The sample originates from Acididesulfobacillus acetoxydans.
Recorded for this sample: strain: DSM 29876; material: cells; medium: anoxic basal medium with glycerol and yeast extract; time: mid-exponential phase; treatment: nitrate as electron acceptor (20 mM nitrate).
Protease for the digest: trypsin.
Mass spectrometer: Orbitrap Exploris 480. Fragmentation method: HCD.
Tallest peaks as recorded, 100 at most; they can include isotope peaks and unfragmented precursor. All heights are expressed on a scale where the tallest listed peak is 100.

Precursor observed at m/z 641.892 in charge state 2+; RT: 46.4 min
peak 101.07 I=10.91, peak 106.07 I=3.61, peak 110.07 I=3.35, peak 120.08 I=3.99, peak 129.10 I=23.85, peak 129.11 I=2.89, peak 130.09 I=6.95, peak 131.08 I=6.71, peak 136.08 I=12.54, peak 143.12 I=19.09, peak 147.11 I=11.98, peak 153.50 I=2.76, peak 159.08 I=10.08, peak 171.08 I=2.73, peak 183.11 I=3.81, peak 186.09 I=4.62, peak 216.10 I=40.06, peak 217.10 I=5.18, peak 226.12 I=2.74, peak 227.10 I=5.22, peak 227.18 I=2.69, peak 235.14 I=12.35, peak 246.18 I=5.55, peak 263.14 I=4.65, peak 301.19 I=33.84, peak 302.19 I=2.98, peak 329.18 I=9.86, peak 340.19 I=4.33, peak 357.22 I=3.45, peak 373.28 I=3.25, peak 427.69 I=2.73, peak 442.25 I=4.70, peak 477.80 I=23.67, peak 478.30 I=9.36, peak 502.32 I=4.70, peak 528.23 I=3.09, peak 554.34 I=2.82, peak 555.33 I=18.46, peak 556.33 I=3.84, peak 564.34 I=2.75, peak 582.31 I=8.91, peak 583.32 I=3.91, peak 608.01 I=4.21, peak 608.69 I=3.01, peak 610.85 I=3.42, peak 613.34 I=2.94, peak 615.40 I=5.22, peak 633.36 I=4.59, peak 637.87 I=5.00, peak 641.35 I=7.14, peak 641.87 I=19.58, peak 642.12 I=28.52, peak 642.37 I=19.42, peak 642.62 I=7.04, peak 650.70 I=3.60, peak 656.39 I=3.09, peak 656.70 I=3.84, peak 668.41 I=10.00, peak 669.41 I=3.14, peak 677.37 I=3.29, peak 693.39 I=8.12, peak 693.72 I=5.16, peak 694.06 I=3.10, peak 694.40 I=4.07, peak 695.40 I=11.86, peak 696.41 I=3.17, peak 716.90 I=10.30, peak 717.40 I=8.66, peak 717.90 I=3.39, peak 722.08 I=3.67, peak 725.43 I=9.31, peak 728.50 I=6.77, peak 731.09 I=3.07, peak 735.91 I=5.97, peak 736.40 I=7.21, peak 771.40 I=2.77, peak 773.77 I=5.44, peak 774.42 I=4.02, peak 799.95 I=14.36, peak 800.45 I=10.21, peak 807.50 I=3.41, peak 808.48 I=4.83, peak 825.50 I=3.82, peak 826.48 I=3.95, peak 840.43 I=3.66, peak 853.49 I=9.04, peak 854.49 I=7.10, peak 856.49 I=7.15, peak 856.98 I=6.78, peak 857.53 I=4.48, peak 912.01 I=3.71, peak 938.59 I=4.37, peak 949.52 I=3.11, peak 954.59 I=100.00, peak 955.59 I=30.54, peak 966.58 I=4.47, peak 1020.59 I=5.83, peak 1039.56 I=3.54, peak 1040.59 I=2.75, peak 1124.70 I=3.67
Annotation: y1 +K at 147.11, y3 +LL at 373.28, y4 +E at 502.32, y5 +L at 615.40, y6 +L at 728.50, y7 +E at 857.53, y8 +P at 954.59, y8(2+) at 477.80, y10 +GI at 1124.70, b2 +SA at 159.08, b3 +G at 216.10, b4 +I at 329.18, y1-H2O at 129.10, y1-NH3 at 130.09, y10-NH3(2+) at 554.34, a2 at 131.08, a4 at 301.19, p-NH3(2+) at 633.36, internal-IPE at 340.19, internal-PELLE at 582.31, internal-PELLEL at 695.40, b3 13C at 217.10, a4 13C at 302.19, y8(2+) 13C at 478.30, internal-PELLE 13C at 583.32, internal-PELLEL 13C at 696.41, y8 13C at 955.59
Best match: SAGIPELLELLK
Probability: 99%
Modified residues: none
Calculated mass: 1281.7544 Da
Backbone bonds with an ion: 9 of 11
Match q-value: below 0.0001
Species: Acididesulfobacillus acetoxydans
Stretches of unproven order: S1-A2
Another precursor seems to contribute: RVEGLLGQIKDLDREVQQLQVK [z=4] - y2 at 246.18, b4 at 442.25, b5 at 555.33, b6 at 668.41, b8 at 853.49